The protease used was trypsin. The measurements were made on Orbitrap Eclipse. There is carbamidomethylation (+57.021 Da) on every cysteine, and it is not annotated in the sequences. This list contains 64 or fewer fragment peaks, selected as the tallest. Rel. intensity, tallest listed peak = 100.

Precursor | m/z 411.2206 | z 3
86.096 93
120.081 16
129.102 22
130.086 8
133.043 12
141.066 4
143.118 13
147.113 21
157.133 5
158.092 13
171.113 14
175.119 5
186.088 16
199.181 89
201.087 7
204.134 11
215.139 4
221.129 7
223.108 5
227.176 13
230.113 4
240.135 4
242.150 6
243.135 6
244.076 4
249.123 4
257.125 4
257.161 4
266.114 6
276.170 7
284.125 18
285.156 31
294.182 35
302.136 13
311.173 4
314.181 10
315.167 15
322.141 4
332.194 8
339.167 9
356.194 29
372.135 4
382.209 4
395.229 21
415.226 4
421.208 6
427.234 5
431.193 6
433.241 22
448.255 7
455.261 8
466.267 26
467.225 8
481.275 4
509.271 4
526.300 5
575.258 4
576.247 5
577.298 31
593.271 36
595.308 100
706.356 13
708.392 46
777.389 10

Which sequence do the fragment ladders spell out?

Neutral mass 1230.640 Da (precursor m/z 411.2206, 3+).

With water plus a proton (19.018) as the starting point, the y ladder from the C-terminus reads:
y1 147.113: +128.095 = K
y2 204.134: +57.021 = G
y3 332.194: +128.060 = Q
y4 433.241: +101.047 = T
y5 593.271: +160.030 = C(+57.02)
y6 706.356: +113.085 = L/I
y7 777.389: +71.033 = A
End of the y ladder to MH+: 454.26 = an unassigned stretch

Series: b; read from: N-terminus; start: a proton (1.007):
b2 186.088: +185.081 = tentatively A + N, or G + Q, order unknown
b3 285.156: +99.068 = V
b4 356.194: +71.038 = A
b5 455.261: +99.067 = V
b6 526.300: +71.039 = A

Reading, N- to C-terminus: [185.081]VAVALCTQGK (unresolved stretches are given as masses). L is written for L/I.

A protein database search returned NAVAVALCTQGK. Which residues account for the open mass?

Gap 185.081 -> NA (185.080)
The whole peptide comes to 1230.639 Da, against 1230.640 measured.

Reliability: 0.99
Annotated peaks: 86.10: imm(L/I) | 129.10: y1-H2O | 130.09: y1-NH3 | 133.04: imm(C(cam)) | 147.11: y1 | 158.09: a2 | 186.09: b2 | 204.13: y2 | 242.15: internal-AVA | 257.16: a3 | 285.16: b3 | 314.18: y3-H2O | 315.17: y3-NH3 | 332.19: y3 | 339.17: b4-NH3 | 356.19: b4 | 415.23: y4-H2O | 433.24: y4 | 455.26: b5 | 509.27: b6-NH3 | 526.30: b6 | 575.26: y5-H2O | 576.25: y5-NH3 | 593.27: y5 | 706.36: y6 | 777.39: y7
Looks chimeric with: LIEATFK (2+), giving 227.18: b2 | 294.18: y2 | 395.23: y3 | 466.27: y4 | 595.31: y5 | 708.39: y6